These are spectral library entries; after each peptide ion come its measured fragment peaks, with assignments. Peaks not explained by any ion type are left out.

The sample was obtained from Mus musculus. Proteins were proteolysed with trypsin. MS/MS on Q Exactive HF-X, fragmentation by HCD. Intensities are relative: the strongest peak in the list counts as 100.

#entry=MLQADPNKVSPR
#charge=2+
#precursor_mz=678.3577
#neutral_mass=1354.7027
#Peak m/z	norm. int.	annotation
101.071	41	Imm-Q
104.053	19	Imm-M
175.119	33	y1
200.103	14	int(QA)
217.137	75	a2
242.150	12	int(LQ)
245.132	24	b2
272.172	11	y2
315.130	17	int(QAD)
359.204	28	y3
373.191	28	b3
399.236	21	y7++
428.213	5	int(LQAD)
444.226	6	b4
458.275	10	y4
492.266	7	y9++
547.286	17	y10-H2O++
547.786	30	y10-NH3++
556.297	26	y10++
612.839	20	y11++
797.463	100	y7
912.492	22	y8
983.527	29	y9
1094.563	7	y10-NH3
1111.585	20	y10
//
Confidence: 0.99

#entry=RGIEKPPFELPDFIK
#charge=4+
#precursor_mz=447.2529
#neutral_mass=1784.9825
#Peak m/z	norm. int.	annotation
129.102	22	y1-H2O
147.113	22	y1
260.197	13	y2
360.155	69	int(PDF)
407.265	21	y3
456.256	37	b4
463.269	27	b8++
522.292	21	y4
527.787	72	b9++
584.346	26	b5
619.345	100	y5
732.424	6	y6
815.444	3	y14++
//
Confidence: 0.99

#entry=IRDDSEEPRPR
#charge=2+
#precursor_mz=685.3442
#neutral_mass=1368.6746
#Peak m/z	norm. int.	annotation
175.119	31	y1
272.172	100	y2
385.221	8	b3
500.247	10	b4
525.328	9	y4
676.836	44	precursor-NH3++
845.363	9	b7
//
Confidence: 0.98

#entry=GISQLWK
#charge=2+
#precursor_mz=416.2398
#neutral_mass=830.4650
#Peak m/z	norm. int.	annotation
84.081	8	Imm-K-NH3
86.097	40	Imm-L/I
129.102	10	y1-H2O
130.086	6	y1-NH3
143.118	100	a2
147.113	14	y1
171.113	15	b2
201.123	2	int(IS)
216.098	15	int(SQ)
300.172	3	int(LW)
316.167	2	y2-NH3
329.182	13	int(ISQ)
333.192	16	y2
446.276	7	y3
515.263	2	int(SQLW)
557.312	2	y4-NH3
574.340	1	y4
661.367	23	y5
//
Confidence: 0.99